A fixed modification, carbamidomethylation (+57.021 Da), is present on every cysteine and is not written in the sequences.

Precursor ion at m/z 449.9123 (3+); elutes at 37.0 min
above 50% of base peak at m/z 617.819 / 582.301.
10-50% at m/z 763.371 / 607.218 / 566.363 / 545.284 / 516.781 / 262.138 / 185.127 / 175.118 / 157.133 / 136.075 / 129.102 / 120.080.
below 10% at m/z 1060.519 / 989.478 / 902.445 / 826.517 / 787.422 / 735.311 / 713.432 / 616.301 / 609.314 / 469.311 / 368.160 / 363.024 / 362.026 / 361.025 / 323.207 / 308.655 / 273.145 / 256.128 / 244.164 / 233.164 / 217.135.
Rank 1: LAMIRFPATGDR
ID confidence: 0.99
Modified residues: none
Calculated monoisotopic mass: 1346.7129 Da
Matched intensity: 58%
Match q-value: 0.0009
From protein: Tripeptidyl-peptidase B Serine peptidase MEROPS family S33 (MSMEI_4195, I7G4U3)
Residues: 86-97
Taxon: Mycolicibacterium smegmatis
Observed mass: 1346.715 Da
Residues the ladder does not order: I4-R5, P7-D11
Fragment matches:
- 582.30: y10++
- 617.82: y11++
- 175.12: y1+
- 157.13: a2+
- 516.78: y9++
- 120.08: Imm-F
- 185.13: b2+
- 763.37: y7+
- 616.30: y6+
- 308.66: y6++
- 902.45: y8-NH3+

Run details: Sample from Mycolicibacterium smegmatis. Sample details: material: cells; genotype: ApeB-FLAG; treatment: anhydrotetracycline induction; dose: 10 ng/mL anhydrotetracycline; time: stationary phase (24 h); medium: Middlebrook 7H9 with 0.2% glycerol and 0.05% Tween 80; extract: anti-FLAG immunoprecipitation eluate. The enzyme used for digestion was trypsin. Spectra from Orbitrap Fusion Lumos, fragmentation method HCD.